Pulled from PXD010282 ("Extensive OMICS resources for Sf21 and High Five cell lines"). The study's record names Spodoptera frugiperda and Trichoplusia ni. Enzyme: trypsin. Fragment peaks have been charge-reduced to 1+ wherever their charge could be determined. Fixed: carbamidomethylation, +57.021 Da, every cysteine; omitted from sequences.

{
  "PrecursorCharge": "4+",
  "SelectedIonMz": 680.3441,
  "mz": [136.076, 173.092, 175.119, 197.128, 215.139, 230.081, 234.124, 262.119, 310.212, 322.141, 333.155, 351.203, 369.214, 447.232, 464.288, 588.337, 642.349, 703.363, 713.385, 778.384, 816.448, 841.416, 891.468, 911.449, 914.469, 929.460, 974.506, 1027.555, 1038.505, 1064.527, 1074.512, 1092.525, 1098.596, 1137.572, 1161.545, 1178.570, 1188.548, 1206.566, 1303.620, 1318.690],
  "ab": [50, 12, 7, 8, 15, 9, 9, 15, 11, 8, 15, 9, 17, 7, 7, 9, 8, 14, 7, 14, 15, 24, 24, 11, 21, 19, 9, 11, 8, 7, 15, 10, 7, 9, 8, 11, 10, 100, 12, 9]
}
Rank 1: RPPPGHAESYNPPPEYLLDAQELK
ID confidence: very likely, 90%
Modified residues: none
Chemical formula: C123H184N32O38
Error: +0.9 ppm
Explained intensity: 52%
Backbone bonds with an ion: 10 of 23
Neutral mass: 2717.347 Da
Order not shown by the fragments: R1-H6, E8-S9, P14-L17, A20-K24
Matched peaks: 1206.566: b11 | 136.076: imm(Y) | 929.460: b9 | 1074.512: b10-18 | 816.448: y7 | 703.363: y6 | 1303.620: b12 | 1178.570: a11 | 911.449: b9-18 | 1092.525: b10 | 1188.548: b11-18 | 588.337: y5 | 1318.690: y11 | 642.349: b6 | 713.385: b7 | 1064.527: a10